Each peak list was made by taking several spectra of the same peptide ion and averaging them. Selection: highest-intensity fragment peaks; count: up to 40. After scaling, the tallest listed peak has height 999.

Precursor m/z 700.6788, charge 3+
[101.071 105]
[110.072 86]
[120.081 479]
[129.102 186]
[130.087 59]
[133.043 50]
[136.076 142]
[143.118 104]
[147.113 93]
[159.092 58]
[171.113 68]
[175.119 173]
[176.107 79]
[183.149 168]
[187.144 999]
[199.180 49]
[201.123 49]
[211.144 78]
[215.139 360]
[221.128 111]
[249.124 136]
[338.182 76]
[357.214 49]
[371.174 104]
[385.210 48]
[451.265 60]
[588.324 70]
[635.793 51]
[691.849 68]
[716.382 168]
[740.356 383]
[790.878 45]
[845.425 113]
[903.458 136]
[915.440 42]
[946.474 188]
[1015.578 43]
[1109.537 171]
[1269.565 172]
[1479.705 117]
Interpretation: TLFTGTPLC(+57.02)YTEGAHLYR (prob. 99%)
PTMs: carbamidomethylation on C9
Calculated monoisotopic mass: 2099.0146 Da
Bonds covered: 12 of 17
Protein's organism: Escherichia coli
Residues whose order the peaks leave open: T1-L2, F3-G5, P7-L8, G13-A14
Ions assigned: immonium H = 110.072, immonium F = 120.081, immonium C(cam) = 133.043, immonium Y = 136.076, y1 = 175.119, internal-PL-CO = 183.149, a2 = 187.144, internal-PL = 211.144, b2 = 215.139, internal-FT-CO = 221.128, internal-FT = 249.124, y2 = 338.182, internal-PLC(+57.02) = 371.174, y3 = 451.265, y4 = 588.324, y6 = 716.382, y12^2 = 740.356, y13^2 = 790.878, y7 = 845.425, y8 = 946.474, y9 = 1109.537, y10 = 1269.565, y12 = 1479.705

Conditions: The sample derives from Escherichia coli. Ions fragmented via HCD.